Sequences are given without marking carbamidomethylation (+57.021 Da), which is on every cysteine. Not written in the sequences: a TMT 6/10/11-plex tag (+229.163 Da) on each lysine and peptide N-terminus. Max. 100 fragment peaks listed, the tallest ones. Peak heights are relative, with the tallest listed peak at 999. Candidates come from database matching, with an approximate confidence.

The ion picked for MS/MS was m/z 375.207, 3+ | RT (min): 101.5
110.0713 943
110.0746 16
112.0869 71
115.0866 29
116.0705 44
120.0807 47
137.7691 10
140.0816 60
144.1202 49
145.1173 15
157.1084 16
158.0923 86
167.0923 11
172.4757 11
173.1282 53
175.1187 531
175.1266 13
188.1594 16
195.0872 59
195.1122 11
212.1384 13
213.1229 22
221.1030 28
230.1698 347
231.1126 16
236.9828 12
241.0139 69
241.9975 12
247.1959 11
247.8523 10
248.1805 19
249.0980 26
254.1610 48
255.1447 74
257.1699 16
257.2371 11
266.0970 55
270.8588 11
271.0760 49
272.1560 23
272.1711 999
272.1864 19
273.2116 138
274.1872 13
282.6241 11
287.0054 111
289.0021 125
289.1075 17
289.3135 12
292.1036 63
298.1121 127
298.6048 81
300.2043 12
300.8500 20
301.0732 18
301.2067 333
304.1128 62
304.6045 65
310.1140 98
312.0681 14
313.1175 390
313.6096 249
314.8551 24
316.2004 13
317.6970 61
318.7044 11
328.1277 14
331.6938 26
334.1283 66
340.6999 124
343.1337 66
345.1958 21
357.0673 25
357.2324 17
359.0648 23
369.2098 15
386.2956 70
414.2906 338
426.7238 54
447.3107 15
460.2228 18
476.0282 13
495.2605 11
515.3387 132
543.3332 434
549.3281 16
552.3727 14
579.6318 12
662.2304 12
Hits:
* ALEHGDPR | 99%
Mods: only the fixed ones
Molecular formula: C45[13C]4H79N14[15N]O15
Bonds covered: 7 of 7
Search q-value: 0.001
Observed mass: 1122.599 Da
Order not fixed by the main ion series: none
Fragment annotation: 175.1187 [y1]; 272.1711 [y2]; 301.2067 [b1]; 414.2906 [b2]; 543.3332 [b3]; 340.6999 [b4++]; 369.2098 [b5++]; 426.7238 [b6++]; 157.1084 [y1-H2O]; 158.0923 [y1-NH3]; 254.1610 [y2-H2O]; 255.1447 [y2-NH3]; 331.6938 [b4-H2O++]; 273.2116 [a1]; 386.2956 [a2]; 515.3387 [a3]; 167.0923 [int(HG-CO)]; 195.0872 [int(HG)]; 310.1140 [int(HGD)]; 110.0713 [imm(H)]; 112.0869 [imm(R-NH3)]; 230.1698 [tag ion]

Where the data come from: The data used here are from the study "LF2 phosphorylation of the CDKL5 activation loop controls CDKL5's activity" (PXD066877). Material from Chlamydomonas reinhardtii was analysed. Conditions of this sample: method: TMT 6-plex, Q Exactive Plus. The peptides result from digestion with trypsin. Frag. method: HCD.